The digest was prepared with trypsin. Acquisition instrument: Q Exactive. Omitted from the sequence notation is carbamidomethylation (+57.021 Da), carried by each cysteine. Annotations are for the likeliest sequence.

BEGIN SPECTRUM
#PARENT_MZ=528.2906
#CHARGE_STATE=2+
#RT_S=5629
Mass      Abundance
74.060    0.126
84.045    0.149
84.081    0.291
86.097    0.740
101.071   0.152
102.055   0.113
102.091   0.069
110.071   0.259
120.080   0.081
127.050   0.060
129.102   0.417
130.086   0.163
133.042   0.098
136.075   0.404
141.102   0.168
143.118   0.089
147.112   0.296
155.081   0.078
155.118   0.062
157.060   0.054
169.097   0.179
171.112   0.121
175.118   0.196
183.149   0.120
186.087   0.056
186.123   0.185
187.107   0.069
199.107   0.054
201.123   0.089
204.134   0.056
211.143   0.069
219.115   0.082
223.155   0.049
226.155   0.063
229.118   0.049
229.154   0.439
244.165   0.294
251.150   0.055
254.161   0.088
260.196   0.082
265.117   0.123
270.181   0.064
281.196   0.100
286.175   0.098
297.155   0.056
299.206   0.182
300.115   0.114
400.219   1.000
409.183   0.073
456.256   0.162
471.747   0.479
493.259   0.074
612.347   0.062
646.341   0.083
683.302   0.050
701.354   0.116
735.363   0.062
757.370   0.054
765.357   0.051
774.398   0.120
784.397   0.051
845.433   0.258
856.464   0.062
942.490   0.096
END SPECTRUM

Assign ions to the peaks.
84.05 → imm(E-H2O)
84.08 → imm(K-NH3)
86.10 → imm(L/I)
101.07 → imm(Q)
102.06 → imm(E)
129.10 → y1-H2O
130.09 → y1-NH3
147.11 → y1
183.15 → a2
211.14 → b2
260.20 → y2
297.16 → internal PAQ
471.75 → y8++
646.34 → y5
683.30 → internal PAQEEQ
757.37 → y6-NH3
774.40 → y6
845.43 → y7
942.49 → y8

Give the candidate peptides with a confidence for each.
* IPAQEEQLK - confident